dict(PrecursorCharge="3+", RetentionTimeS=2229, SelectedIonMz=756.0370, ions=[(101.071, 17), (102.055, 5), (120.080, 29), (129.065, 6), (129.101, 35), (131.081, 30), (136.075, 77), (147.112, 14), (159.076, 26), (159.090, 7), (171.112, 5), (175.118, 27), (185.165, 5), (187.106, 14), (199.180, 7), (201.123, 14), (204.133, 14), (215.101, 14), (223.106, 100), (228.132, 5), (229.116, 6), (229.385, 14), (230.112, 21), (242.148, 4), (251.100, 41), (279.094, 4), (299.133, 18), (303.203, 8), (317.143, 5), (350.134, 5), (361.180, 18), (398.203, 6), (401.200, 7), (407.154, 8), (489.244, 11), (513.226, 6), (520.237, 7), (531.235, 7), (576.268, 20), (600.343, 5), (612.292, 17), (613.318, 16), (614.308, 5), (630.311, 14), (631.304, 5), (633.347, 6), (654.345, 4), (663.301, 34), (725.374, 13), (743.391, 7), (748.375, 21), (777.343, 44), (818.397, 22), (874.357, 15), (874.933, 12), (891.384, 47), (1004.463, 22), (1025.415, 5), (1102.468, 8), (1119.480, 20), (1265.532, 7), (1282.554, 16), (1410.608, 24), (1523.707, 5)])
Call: SAASVDVIIGAYDLNNSSQGER
Confidence: 99%
Elemental formula: C94H152N28O37; Calculated monoisotopic mass: 2265.0873 Da; Intensity explained: 68%; Backbone bonds with an ion: 17 of 21; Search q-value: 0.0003; From protein: Trypsin, putative (VC_1200, Q9KSQ6); Taxon: Vibrio cholerae
Fragment ions: 136.075 (imm. Y), 891.384 (y(8)+), 777.343 (y(7)+), 251.100 (int YD-CO), 663.301 (y(6)+), 131.081 (a(2)+), 175.118 (y(1)+), 159.076 (b(2)+), 1410.608 (y(13)+), 1004.463 (y(9)+), 230.112 (b(3)+), 576.268 (y(5)+), 1119.480 (y(10)+), 299.133 (b(4)-H2O+), 361.180 (y(3)+), 612.292 (b(7)-H2O+), 101.071 (imm. Q), 1282.554 (y(11)+), 874.357 (y(8)-NH3+), 201.123 (int DL-CO), 187.106 (int SV), 630.311 (b(7)+), 215.101 (int VD), 725.374 (b(8)-H2O+), 489.244 (y(4)+), 1102.468 (y(10)-NH3+), 407.154 (int GAYD), 743.391 (b(8)+), 401.200 (int SVDV), 531.235 (b(6)+), 1265.532 (y(11)-NH3+), 398.203 (b(5)-H2O+), 513.226 (b(6)-H2O+), 229.116 (int DL), 129.065 (int GA), 171.112 (int IG), 102.055 (imm. E), 317.143 (b(4)+), 1523.707 (y(14)+), 228.132 (int LN), 350.134 (int AYD), 279.094 (int YD), 242.148 (int IGA)

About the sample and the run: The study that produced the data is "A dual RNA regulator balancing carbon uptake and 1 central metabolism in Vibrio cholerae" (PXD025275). The sample originates from Vibrio cholerae O1 biovar El Tor str. N16961. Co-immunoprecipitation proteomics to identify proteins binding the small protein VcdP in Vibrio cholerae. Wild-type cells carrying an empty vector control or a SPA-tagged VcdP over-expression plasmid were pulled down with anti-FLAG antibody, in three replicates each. Sample details: material: cell lysate immunoprecipitate; genotype: wild type with empty vector control; treatment: anti-FLAG pull-down; medium: LB; time: mid-log phase. Enzyme used for proteolysis: trypsin. These are HCD spectra acquired on Q Exactive Plus.